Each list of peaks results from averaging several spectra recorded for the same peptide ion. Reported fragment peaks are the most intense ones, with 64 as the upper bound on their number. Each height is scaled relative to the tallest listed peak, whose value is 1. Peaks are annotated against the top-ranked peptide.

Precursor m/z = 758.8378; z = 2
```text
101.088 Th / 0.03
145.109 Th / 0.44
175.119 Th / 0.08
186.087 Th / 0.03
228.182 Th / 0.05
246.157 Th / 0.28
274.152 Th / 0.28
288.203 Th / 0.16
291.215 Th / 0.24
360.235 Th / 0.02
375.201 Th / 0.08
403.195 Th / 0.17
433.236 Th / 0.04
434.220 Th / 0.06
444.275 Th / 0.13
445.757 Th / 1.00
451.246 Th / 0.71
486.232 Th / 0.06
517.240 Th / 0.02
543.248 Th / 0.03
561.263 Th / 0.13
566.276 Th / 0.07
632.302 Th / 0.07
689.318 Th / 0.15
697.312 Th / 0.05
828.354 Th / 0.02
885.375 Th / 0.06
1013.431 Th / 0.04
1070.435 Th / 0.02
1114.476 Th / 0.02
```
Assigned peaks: {"y1 +K[+144.1021]": 291.215, "y2 +C[+57.0215]": 451.246, "y3 +D": 566.276, "y4 +M": 697.312, "y5 +M": 828.354, "y6 +G": 885.375, "y8 +GA": 1013.431, "y9 +T": 1114.476, "b1 +[+144.1021]-E": 274.152, "b2 +E": 403.195, "b4 +TG": 561.263, "b5 +A": 632.302, "b6 +G": 689.318, "y2-H2O": 433.236, "y2-NH3": 434.220, "b3-H2O": 486.232, "b4-H2O": 543.248, "a1": 246.157, "a2": 375.201, "internal-GAG": 186.087, "tag ion": 145.109}
Candidate peptides:
- [+144.1021]-EETGAGMMDC[+57.0215]K[+144.1021] (0.99)
Modified residues: an iTRAQ 4-plex tag on the N-terminus, carbamidomethylation on C10 and an iTRAQ 4-plex tag on K11 | Elemental formula: C54[13C]6H101N15[15N]2O22S3 | Matched intensity: 67% | Residues the ladder does not order: none

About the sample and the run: Taxon: Arabidopsis thaliana. Fragmentation by HCD.